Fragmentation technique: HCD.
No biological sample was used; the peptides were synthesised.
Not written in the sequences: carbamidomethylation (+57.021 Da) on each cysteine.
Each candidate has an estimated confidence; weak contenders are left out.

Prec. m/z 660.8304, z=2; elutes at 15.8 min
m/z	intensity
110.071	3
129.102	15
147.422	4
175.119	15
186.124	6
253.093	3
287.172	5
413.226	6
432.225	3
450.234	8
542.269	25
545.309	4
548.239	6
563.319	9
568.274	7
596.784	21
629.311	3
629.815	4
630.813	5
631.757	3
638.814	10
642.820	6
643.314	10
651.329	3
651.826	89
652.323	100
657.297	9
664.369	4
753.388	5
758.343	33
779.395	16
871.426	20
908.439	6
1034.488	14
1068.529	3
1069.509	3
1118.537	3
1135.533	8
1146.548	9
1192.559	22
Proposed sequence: KGTYLTDETHR
Est. probability: 99%
Modifications: none
Explained intensity: 84%
Bonds covered: 9 of 10
Precursor neutral mass: 1319.646 Da
Order not fixed by the main ion series: T9-H10
Annotation: [(110.071, "immonium H"), (175.119, "y1"), (186.124, "b2"), (287.172, "b3"), (413.226, "y3"), (432.225, "b4-H2O"), (450.234, "b4"), (542.269, "y4"), (545.309, "b5-H2O"), (563.319, "b5"), (568.274, "y9++"), (596.784, "y10++"), (651.826, "parent-H2O++"), (652.323, "parent-NH3++"), (657.297, "y5"), (664.369, "b6"), (758.343, "y6"), (779.395, "b7"), (871.426, "y7"), (908.439, "b8"), (1034.488, "y8"), (1135.533, "y9"), (1146.548, "b10"), (1192.559, "y10")]